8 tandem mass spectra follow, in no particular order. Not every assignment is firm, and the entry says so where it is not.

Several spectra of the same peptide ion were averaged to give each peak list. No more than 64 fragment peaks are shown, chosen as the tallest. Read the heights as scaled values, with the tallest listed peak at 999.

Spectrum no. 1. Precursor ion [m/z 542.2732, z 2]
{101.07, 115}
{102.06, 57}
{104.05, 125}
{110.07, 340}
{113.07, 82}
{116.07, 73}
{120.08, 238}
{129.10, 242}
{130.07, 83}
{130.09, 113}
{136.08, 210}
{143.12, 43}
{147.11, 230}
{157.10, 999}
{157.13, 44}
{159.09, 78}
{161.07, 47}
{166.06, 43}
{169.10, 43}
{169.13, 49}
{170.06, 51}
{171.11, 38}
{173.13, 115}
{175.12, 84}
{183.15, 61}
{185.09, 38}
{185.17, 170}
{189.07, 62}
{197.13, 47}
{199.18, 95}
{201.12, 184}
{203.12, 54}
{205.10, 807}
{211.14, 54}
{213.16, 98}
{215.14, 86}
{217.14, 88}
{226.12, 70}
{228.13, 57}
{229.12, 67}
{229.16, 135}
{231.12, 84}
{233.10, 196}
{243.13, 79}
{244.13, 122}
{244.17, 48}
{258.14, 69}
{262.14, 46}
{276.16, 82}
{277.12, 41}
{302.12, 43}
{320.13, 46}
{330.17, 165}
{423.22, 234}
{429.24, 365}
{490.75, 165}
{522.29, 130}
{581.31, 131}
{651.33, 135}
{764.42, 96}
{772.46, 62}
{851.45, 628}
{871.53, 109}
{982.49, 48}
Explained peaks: y1 (147.11), y2 (276.16), y3 (423.22), y4 (522.29), y5 (651.33), y6 (764.42), y7 (851.45), y8 (982.49), b2 (233.10), b3 (320.13), y1-H2O (129.10), y1-NH3 (130.09), y2-H2O (258.14), b3-H2O (302.12), a2 (205.10), SLE internal (330.17), SLEV internal (429.24), imm. E (102.06), imm. M (104.05), imm. F (120.08)
Likeliest peptide: TMSLEVFEK
Chance of being right: 0.99
Bond coverage: 8 of 8

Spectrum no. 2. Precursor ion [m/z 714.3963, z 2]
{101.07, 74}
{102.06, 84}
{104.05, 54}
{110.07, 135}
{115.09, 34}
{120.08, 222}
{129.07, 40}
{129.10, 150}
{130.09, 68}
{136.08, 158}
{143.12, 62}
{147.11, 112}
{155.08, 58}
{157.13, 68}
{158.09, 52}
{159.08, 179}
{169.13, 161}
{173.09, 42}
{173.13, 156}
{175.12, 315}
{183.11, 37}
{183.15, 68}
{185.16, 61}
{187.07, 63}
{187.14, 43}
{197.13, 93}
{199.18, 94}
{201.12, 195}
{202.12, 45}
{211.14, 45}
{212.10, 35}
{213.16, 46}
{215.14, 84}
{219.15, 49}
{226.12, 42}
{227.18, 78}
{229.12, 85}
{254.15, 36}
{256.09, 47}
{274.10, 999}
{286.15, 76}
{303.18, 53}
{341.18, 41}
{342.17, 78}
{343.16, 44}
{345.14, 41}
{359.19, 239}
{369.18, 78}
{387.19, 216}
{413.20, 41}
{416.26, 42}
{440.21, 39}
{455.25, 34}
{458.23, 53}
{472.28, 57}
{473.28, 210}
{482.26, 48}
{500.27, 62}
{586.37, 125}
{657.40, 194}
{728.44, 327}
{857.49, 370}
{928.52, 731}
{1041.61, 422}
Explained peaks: y1 (175.12), y2 (303.18), y3 (416.26), y4 (473.28), y5 (586.37), y6 (657.40), y7 (728.44), y8 (857.49), y9 (928.52), y10 (1041.61), b2 (159.08), b3 (274.10), b4 (387.19), b5 (500.27), y1-NH3 (158.09), y2-NH3 (286.15), b3-H2O (256.09), b4-H2O (369.18), b5-H2O (482.26), a4 (359.19), a5 (472.28), IL-CO internal (199.18), DI-CO internal (201.12), IL internal (227.18), DI internal (229.12), AEAA internal (343.16), imm. Q (101.07), imm. E (102.06)
Likeliest peptide: TGDILAEAALGLQR
Chance of being right: 0.99
Bond coverage: 12 of 13

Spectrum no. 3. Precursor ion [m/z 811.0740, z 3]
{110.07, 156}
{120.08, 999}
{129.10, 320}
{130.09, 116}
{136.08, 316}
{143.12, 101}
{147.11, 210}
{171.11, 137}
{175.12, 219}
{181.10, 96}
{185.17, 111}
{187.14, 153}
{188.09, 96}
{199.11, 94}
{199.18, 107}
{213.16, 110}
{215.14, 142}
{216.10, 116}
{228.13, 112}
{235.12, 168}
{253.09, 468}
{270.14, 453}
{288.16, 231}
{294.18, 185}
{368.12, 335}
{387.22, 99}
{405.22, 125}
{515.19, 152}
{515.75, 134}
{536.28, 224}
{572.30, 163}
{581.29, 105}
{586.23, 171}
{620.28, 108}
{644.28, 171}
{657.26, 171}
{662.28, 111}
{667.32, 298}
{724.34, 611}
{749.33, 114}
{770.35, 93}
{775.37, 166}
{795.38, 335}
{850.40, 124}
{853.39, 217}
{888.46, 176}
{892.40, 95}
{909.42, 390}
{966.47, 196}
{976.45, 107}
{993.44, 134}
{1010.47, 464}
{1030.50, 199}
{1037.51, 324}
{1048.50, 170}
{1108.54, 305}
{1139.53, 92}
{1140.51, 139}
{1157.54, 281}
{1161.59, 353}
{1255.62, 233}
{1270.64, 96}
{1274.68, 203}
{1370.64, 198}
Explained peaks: y1 (147.11), y2 (294.18), y4 (536.28), y5 (667.32), y6 (724.34), y7 (795.38), y8 (909.42), y9 (1010.47), y10 (1157.54), b3 (288.16), b4 (387.22), b8 (850.40), b10 (1048.50), b11 (1161.59), b11^2 (581.29), b12 (1274.68), y1-H2O (129.10), y1-NH3 (130.09), y8-NH3 (892.40), y9-NH3 (993.44), y10-H2O (1139.53), y10-NH3 (1140.51), b3-H2O (270.14), b10-H2O (1030.50), b10-H2O^2 (515.75), b11-H2O^2 (572.30), PT-CO internal (171.11), PT-H2O internal (181.10), LV-CO internal (185.17), TL-CO internal (187.14), PT internal (199.11), LV internal (213.16), TL internal (215.14), TN internal (216.10), PH internal (235.12), PHNDPT internal (662.28), imm. H (110.07), imm. F (120.08)
Likeliest peptide: SSLVPHNDPTLLFTNAGMNQFK
Chance of being right: 0.99
Bond coverage: 14 of 21

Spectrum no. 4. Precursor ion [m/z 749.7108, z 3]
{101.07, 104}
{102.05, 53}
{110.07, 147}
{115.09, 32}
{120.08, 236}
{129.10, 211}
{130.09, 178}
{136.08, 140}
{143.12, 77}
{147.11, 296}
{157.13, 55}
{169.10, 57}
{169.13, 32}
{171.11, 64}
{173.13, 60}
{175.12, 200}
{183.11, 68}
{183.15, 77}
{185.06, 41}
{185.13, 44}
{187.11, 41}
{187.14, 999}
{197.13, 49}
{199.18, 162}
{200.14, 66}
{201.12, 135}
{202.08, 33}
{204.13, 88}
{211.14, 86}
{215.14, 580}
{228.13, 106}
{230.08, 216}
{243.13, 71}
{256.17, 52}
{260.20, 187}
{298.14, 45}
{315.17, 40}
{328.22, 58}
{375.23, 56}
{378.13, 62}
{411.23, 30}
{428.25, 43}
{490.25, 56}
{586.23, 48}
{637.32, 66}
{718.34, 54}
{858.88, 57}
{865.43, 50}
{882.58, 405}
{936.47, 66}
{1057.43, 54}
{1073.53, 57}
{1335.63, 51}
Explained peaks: y1 (147.11), y2 (260.20), y3 (375.23), y4 (490.25), y5 (637.32), y7 (865.43), y8 (936.47), y9 (1073.53), y11 (1335.63), b2 (215.14), b3 (328.22), y1-H2O (129.10), y1-NH3 (130.09), b2-H2O (197.13), a2 (187.14), NL-CO internal (200.14), N(+0.98)N-CO internal (202.08), NL internal (228.13), N(+0.98)N internal (230.08), LE internal (243.13), FDD internal (378.13), imm. E (102.05), imm. H (110.07), imm. F (120.08)
Likeliest peptide: TLILN(+0.98)NLEFDHADIFDDLK
Chance of being right: 0.50
Next best: TLILNN(+0.98)LEFDHADIFDDLK, 0.45
These differ only in where the modification sits.

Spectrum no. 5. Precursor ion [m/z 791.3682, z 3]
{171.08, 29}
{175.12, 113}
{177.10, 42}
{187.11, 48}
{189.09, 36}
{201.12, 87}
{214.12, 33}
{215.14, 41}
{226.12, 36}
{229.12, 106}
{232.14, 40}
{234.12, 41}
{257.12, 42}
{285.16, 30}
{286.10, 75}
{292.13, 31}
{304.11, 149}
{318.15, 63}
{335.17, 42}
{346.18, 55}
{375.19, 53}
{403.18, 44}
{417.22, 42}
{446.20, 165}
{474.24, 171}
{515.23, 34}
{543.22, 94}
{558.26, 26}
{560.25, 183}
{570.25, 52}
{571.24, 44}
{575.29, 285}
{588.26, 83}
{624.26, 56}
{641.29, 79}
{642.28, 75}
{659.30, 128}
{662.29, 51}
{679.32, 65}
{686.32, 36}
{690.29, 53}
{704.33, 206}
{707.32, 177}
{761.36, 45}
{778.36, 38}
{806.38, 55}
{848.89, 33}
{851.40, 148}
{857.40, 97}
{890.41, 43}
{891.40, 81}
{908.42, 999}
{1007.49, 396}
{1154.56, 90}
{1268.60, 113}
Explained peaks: y1 (175.12), y2 (232.14), y3 (346.18), y4 (417.22), y5 (474.24), y6 (575.29), y7 (704.33), y8 (851.40), y9 (908.42), y10 (1007.49), y11 (1154.56), y12 (1268.60), y16^2 (857.40), b2 (189.09), b3 (304.11), b4 (403.18), b6 (588.26), b7 (659.30), y6-NH3 (558.26), y7-H2O (686.32), y9-H2O (890.41), y9-NH3 (891.40), y9-NH3^2 (446.20), y16-NH3^2 (848.89), b2-H2O (171.08), b3-H2O (286.10), b6-H2O (570.25), b6-NH3 (571.24), b7-H2O (641.29), b7-NH3 (642.28), a4 (375.19), VN internal (214.12), APG internal (226.12), NAA internal (257.12), VNA internal (285.16), YQ internal (292.13), PGY internal (318.15), PGYQN internal (560.25), PGYQNF internal (707.32)
Likeliest peptide: TSDVNAAPGYQNFVGFETGANGR
Chance of being right: 0.99
Bond coverage: 17 of 22

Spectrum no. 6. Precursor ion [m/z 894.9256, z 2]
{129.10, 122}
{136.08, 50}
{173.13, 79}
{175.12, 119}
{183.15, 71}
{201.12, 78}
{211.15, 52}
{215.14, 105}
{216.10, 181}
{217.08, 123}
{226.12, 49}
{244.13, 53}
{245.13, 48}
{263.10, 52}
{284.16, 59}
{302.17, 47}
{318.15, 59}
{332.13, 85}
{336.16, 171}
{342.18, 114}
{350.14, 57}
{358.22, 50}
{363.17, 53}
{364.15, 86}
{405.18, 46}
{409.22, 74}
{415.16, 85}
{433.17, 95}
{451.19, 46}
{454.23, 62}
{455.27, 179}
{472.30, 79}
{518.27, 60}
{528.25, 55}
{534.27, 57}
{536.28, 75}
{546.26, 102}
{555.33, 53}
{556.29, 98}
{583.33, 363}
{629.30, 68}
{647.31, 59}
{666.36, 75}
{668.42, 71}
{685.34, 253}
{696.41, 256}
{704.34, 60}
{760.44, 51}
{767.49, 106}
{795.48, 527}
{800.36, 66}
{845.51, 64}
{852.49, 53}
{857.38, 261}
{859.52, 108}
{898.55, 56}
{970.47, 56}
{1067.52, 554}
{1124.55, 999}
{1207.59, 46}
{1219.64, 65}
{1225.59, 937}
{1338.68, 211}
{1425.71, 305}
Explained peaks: y1 (175.12), y3 (409.22), y4 (556.29), y5 (685.34), y6 (800.36), y7 (857.38), y8 (970.47), y9 (1067.52), y9^2 (534.27), y10 (1124.55), y11 (1225.59), y12 (1338.68), y13 (1425.71), b2 (217.08), b3 (364.15), b4 (451.19), y11-H2O (1207.59), b4-H2O (433.17), b5-H2O (546.26), b6-H2O (647.31), a3 (336.16), SL-CO internal (173.13), PL-CO internal (183.15), SL internal (201.12), PL internal (211.15), LT internal (215.14), N(+0.98)F internal (263.10), SLT-H2O internal (284.16), SLT internal (302.17), N(+0.98)FS-H2O internal (332.13), N(+0.98)FS internal (350.14)
Likeliest peptide: TN(+0.98)FSLTGPLGDEFSFR
Chance of being right: 0.99
Bond coverage: 13 of 15

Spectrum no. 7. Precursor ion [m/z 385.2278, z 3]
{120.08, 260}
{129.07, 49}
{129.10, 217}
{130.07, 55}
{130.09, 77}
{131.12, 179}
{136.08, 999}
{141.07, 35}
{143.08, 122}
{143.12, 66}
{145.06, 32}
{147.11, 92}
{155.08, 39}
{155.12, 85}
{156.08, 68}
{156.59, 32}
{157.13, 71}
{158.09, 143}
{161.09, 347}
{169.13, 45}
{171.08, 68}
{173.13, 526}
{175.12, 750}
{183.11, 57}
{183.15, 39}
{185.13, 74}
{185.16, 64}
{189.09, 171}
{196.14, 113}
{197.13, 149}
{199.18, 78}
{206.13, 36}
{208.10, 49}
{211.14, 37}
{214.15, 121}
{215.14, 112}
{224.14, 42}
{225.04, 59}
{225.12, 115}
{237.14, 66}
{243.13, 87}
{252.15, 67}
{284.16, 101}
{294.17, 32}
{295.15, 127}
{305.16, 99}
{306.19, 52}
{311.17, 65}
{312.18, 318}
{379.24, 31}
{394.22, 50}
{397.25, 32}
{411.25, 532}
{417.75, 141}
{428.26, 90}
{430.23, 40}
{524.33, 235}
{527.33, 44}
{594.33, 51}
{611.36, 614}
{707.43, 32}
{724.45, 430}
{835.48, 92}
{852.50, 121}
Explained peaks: y1 (175.12), y2 (312.18), y2^2 (156.59), y3 (411.25), y3^2 (206.13), y4 (524.33), y5 (611.36), y5^2 (306.19), y6 (724.45), y7 (852.50), b2 (189.09), b4 (430.23), y1-NH3 (158.09), y2-H2O (294.17), y2-NH3 (295.15), y3-NH3 (394.22), y5-NH3 (594.33), y7-NH3 (835.48), y7-H2O^2 (417.75), b2-H2O (171.08), b3-H2O (284.16), a2 (161.09), VH internal (237.14)
Likeliest peptide: TSLQLSIVHR
Chance of being right: 0.99
Bond coverage: 8 of 9

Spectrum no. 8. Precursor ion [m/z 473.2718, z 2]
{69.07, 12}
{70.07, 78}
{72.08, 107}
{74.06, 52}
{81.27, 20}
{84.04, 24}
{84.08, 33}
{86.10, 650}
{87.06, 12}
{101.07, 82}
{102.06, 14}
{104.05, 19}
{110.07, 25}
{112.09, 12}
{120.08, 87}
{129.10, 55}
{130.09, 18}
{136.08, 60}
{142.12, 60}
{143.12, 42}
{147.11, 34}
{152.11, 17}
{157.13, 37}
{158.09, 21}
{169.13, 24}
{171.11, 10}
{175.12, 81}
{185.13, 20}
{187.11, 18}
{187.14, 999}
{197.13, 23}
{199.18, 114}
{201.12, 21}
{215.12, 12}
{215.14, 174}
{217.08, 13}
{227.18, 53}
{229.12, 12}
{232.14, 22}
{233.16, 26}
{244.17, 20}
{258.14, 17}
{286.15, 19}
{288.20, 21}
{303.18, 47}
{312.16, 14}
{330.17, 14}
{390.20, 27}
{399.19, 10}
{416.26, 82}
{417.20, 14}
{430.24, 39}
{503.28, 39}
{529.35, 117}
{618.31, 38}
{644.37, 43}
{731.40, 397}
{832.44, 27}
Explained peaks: y1 (175.12), y2 (232.14), y3 (303.18), y4 (416.26), y5 (529.35), y6 (644.37), y7 (731.40), b2 (215.14), b4 (417.20), y1-NH3 (158.09), y2-NH3 (215.12), y3-NH3 (286.15), b2-H2O (197.13), b4-H2O (399.19), a1 (74.06), a2 (187.14), IA-CO internal (157.13), IA internal (185.13), II-CO internal (199.18), IS internal (201.12), II internal (227.18), DI internal (229.12), imm. L/I (86.10), imm. R-NH3 (112.09)
Likeliest peptide: TISDIIAGR
Chance of being right: 0.99
Bond coverage: 7 of 8

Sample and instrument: This one is from Escherichia coli. Frag. method: HCD.